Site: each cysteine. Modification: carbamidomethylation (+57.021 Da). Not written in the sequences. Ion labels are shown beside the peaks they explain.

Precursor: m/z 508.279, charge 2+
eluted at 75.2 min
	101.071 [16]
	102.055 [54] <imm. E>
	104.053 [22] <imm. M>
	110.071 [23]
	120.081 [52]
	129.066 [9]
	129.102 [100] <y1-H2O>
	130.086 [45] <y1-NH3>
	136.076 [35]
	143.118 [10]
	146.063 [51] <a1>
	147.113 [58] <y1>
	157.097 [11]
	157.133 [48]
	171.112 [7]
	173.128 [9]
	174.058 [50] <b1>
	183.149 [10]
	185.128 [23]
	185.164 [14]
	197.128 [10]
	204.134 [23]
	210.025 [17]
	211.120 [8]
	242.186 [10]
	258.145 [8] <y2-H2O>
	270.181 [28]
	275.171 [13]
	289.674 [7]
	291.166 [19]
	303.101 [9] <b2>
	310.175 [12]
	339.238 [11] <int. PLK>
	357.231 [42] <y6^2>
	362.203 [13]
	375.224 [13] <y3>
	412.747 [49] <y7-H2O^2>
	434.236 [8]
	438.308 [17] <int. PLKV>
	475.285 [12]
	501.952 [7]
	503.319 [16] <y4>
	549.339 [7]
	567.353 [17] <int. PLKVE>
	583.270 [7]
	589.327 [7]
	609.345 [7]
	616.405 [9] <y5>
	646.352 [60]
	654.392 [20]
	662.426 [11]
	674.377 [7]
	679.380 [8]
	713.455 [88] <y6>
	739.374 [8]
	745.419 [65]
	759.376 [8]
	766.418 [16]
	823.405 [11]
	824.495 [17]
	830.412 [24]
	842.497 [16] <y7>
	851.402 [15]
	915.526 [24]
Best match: (ac)-MEPLKVEK
Match probability: 99%
Matched intensity: 46%
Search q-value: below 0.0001
Protein's organism: Homo sapiens
Measured neutral mass: 1014.543 Da
Likely co-fragmented peptide: VGIVGNLASGK/2 at m/z 507.80, with 157.097: b2 | 204.134: y2 | 270.181: b3 | 291.166: y3 | 362.203: y4 | 475.285: y5 | 589.327: y6 | 646.352: y7 | 745.419: y8 | 915.526: y10

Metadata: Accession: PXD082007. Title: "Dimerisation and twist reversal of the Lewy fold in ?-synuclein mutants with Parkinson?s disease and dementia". Sample from Homo sapiens. Experimental condition: material: brain; extract: sarkosyl-insoluble fraction; clinical group: Parkinson's disease; method: label-free LC-MS/MS, Q Exactive Plus. Digestion protease: trypsin. Tandem mass spectra were obtained by HCD.